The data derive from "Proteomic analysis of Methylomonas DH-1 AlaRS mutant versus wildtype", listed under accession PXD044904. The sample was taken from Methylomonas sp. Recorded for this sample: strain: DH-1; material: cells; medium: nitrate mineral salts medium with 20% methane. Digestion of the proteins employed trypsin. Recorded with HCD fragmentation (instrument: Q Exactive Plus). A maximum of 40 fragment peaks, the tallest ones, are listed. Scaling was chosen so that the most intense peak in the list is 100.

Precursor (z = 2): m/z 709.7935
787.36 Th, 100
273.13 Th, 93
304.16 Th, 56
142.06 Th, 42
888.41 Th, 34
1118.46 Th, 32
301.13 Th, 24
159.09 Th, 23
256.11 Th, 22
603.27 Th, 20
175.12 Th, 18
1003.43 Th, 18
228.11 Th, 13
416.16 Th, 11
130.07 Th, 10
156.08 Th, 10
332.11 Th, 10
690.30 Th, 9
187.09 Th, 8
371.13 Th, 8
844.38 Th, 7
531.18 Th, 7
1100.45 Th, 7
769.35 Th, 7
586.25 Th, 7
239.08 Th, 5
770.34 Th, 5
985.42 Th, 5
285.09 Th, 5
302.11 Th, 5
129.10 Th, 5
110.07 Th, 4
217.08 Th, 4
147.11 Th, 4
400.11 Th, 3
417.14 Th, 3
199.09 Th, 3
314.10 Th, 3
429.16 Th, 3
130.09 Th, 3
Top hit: [+57.0215]-GWDDTPSPSDER (fair)
Observed mass: 1417.572 Da
Peak identities: y1 = 175.12, y2 = 304.16, y5 = 603.27, y6 = 690.30, y7 = 787.36, y8 = 888.41, y9 = 1003.43, y10 = 1118.46, b2 = 301.13, b3 = 416.16, b4 = 531.18, y5-NH3 = 586.25, y7-H2O = 769.35, y7-NH3 = 770.34, y9-H2O = 985.42, y10-H2O = 1100.45, a2 = 273.13, internal DT = 217.08, internal DDT-H2O = 314.10, internal DDT = 332.11, internal WDD = 417.14, internal DDTP = 429.16, imm. W = 159.09